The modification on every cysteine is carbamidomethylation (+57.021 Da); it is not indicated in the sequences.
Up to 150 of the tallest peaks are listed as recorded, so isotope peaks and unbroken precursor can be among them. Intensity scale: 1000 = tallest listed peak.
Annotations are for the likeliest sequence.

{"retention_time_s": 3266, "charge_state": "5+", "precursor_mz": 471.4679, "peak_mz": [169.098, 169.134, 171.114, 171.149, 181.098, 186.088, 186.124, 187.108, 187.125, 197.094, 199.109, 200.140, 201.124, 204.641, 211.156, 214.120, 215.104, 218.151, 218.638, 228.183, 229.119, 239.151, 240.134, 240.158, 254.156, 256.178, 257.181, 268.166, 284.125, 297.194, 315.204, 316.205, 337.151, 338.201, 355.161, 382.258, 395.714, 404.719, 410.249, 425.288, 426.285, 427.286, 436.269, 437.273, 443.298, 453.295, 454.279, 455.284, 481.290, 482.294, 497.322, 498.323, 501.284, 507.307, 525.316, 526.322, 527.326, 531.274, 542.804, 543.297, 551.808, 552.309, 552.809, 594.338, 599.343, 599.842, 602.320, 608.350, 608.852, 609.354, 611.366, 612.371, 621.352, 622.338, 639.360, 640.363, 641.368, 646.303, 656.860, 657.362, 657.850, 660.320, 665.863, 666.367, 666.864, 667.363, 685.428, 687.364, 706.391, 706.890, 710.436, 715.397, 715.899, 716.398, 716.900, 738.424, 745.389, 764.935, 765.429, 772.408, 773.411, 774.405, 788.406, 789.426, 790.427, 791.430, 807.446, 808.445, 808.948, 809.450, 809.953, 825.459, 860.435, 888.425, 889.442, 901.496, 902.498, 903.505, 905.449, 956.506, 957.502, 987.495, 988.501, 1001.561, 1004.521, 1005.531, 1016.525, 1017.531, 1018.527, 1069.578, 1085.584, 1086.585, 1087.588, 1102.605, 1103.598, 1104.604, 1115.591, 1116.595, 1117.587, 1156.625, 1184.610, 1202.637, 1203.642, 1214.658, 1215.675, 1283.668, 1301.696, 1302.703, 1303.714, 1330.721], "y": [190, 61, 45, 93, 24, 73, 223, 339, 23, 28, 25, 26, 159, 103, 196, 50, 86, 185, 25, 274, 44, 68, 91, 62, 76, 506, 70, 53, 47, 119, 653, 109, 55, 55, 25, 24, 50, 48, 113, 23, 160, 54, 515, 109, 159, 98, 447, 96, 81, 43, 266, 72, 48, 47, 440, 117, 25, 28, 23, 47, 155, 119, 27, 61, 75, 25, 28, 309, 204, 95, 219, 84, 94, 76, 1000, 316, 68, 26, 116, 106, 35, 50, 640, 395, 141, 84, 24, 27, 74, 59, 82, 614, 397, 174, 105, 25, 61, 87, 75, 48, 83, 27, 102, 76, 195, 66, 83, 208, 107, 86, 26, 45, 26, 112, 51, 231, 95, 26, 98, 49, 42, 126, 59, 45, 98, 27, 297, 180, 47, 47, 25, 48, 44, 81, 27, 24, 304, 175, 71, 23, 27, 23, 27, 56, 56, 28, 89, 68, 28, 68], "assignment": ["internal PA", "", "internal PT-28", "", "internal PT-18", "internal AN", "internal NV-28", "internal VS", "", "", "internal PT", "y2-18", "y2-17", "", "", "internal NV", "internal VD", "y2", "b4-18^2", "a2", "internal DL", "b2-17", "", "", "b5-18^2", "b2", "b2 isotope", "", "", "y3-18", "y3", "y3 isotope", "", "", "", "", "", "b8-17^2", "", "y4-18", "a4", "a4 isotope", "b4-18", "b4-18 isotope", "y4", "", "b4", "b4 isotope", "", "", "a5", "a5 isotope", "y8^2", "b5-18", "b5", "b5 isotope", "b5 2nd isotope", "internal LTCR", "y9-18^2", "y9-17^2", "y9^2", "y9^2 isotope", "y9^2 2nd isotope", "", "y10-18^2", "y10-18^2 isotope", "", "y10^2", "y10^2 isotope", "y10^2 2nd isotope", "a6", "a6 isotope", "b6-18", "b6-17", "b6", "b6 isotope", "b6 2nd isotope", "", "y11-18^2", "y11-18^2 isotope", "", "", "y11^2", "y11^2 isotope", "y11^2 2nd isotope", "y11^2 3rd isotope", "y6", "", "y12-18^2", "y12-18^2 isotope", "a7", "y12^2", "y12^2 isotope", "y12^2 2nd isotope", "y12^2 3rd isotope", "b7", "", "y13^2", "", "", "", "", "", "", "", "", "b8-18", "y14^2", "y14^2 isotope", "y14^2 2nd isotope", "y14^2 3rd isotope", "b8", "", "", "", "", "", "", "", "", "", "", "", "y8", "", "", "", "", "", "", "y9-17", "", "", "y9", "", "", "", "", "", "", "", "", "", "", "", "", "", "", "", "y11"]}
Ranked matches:
1) RVPTANVSVVDLTCRLEKPAK, probability 99%
Modified residues: only the fixed ones
Calculated mass: 2352.2947 Da
Neutral mass: 2352.303 Da
Residues the ladder does not order: R1-V2, P3-T4, C14-R15, L16-E17, A20-K21

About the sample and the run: This sample is of Homo sapiens origin. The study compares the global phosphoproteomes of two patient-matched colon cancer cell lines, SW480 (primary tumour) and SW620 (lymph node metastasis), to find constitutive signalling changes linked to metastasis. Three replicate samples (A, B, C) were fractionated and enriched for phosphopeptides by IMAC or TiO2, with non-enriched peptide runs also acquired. Sample details: material: cultured colon cancer cells; method: Q Exactive LC-MS/MS. Fragmentation method: HCD.